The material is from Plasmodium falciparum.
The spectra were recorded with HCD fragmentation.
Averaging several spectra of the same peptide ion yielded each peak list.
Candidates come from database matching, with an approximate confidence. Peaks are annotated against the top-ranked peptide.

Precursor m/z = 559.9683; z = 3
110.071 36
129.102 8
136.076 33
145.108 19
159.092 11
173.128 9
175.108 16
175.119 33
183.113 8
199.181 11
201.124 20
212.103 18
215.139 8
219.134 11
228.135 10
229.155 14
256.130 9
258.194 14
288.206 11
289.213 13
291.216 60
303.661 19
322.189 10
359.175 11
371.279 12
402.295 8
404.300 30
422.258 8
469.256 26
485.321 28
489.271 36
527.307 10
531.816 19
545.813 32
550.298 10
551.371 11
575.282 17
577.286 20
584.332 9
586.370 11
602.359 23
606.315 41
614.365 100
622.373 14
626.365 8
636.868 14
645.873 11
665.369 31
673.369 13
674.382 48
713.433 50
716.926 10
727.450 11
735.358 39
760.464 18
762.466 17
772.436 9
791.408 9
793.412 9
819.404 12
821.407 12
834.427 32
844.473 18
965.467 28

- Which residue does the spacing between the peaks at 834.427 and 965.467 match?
  Observed difference: 131.040. Matching residue: methionine (M). Residue mass: 131.040.

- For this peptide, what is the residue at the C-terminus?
  R, arginine.

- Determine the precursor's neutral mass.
  Take the m/z, subtract 1.00728, multiply what remains by 3, and you get 1676.883 Da.

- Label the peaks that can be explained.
  175.119 (y1 +R); 322.189 (y2 +F); 469.256 (y3 +F); 606.315 (y4 +H); 303.661 (y4 2+); 735.358 (y5 +E); 834.427 (y6 +V); 965.467 (y7 +M); 258.194 (b1 +(+144.10)-L); 371.279 (b2 +L); 485.321 (b3 +N); 614.365 (b4 +E); 713.433 (b5 +V); 844.473 (b6 +M); 359.175 (y5-H2O 2+); 586.370 (a4); 110.071 (imm H); 145.108 (intact tag)

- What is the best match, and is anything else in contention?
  {"(+144.10)-LLNEVMVEHFFR": 0.99}